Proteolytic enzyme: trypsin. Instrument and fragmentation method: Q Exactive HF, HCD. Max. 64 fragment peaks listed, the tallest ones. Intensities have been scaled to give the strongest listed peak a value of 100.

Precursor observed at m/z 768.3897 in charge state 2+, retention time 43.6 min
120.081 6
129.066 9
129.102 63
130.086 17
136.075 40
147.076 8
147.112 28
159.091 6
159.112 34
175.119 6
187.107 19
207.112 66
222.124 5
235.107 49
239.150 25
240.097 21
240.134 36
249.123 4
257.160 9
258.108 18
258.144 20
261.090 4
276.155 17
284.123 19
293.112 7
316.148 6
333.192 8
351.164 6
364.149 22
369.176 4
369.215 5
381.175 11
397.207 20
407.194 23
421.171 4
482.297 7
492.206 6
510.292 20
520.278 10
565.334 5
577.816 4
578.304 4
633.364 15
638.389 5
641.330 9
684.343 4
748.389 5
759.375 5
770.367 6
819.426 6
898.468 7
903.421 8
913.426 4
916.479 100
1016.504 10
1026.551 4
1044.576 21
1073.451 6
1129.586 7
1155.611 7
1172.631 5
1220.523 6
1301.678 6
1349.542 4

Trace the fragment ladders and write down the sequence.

Since the precursor at m/z 768.3897 has charge 2+, its neutral mass is 1534.765 Da.

From the C-terminus, the y series, with water plus one proton (19.018) as its origin:
y1 147.112: +128.094 = K
y2 276.155: +129.043 = E
y3 407.194: +131.039 = M
y4 520.278: +113.084 = L/I
y5 633.364: +113.086 = L/I
y6 748.389: +115.025 = D
y7 819.426: +71.037 = A
y8 916.479: +97.053 = P
y9 1044.576: +128.097 = K
y10 1172.631: +128.055 = Q
y11 1301.678: +129.047 = E
From the last y ion to the intact peptide (MH+): 234.09 = a gap consistent with A + Y, or F + S, or H + P

Stepping through the b ions from the N-terminus, beginning from a proton (1.007):
b2 235.107: +234.100 = a gap consistent with A + Y, or F + S, or H + P
b3 364.149: +129.042 = E
b4 492.206: +128.057 = Q
b? 903.421: +411.215 = an unassigned stretch
b? 1016.504: +113.083 = L/I
b? 1129.586: +113.082 = L/I
The last b ion falls 388.18 short of MH+ minus water, which corresponds to an unassigned stretch

So far the sequence reads [gap 234.100]EQKPADLLMEK, with masses in place of the unread parts. Each L may be isoleucine.

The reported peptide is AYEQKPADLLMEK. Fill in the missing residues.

AY accounts for the 234.100 gap (calc. 234.100).
The peptide's calculated mass is 1534.770 Da.

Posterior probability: 99%
Identified fragments:
147.112	y1
276.155	y2
407.194	y3
520.278	y4
633.364	y5
748.389	y6
819.426	y7
916.479	y8
1044.576	y9
1172.631	y10
1301.678	y11
235.107	b2
364.149	b3
492.206	b4
903.421	b8
1016.504	b9
1129.586	b10
129.102	y1-H2O
130.086	y1-NH3
258.144	y2-H2O
898.468	y8-H2O
1155.611	y10-NH3
577.816	y10-H2O^2+
578.304	y10-NH3^2+
207.112	a2
240.097	EQ-H2O internal
257.160	QK internal
258.108	EQ internal
261.090	ME internal
284.123	PAD internal
293.112	YE internal
397.207	PADL internal
421.171	YEQ internal
510.292	PADLL internal
641.330	PADLLM internal
136.075	immonium Y